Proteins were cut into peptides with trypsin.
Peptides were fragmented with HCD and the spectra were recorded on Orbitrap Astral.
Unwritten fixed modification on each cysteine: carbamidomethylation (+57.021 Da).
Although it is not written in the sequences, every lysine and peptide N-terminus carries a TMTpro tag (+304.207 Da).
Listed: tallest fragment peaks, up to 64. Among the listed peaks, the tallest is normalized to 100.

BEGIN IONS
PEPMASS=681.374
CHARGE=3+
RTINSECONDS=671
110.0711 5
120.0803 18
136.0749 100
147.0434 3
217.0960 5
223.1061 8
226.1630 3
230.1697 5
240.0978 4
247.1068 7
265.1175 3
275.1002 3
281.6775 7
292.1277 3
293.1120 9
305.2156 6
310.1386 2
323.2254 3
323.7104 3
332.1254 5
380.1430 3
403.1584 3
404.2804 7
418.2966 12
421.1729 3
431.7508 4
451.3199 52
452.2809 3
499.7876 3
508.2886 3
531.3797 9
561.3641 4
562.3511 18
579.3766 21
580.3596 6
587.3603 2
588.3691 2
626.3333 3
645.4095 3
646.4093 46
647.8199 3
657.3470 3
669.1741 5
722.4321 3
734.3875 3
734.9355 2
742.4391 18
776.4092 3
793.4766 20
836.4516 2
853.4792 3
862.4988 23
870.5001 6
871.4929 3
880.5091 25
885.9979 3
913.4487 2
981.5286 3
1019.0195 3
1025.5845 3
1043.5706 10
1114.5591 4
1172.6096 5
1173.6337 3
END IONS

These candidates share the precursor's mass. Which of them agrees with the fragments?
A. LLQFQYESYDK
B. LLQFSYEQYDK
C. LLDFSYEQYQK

Answer: C, LLDFSYEQYQK.

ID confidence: 0.99
Fragment matches:
y1 451.3199
y1++ 226.1630
y2 579.3766
y3 742.4391
y4 870.5001
b1 418.2966
b2 531.3797
b3 646.4093
b4 793.4766
b5 880.5091
b6 1043.5706
b7 1172.6096
y2-H2O 561.3641
y2-NH3 562.3511
y2-NH3++ 281.6775
y4-NH3 853.4792
y5-H2O 981.5286
b5-H2O 862.4988
int. YE-CO 265.1175
int. YE-H2O 275.1002
int. QY 292.1277
int. YE 293.1120
int. SYE 380.1430
int. YEQ-H2O 403.1584
int. YEQ 421.1729
immonium F 120.0803
immonium Y 136.0749
cleaved tag 305.2156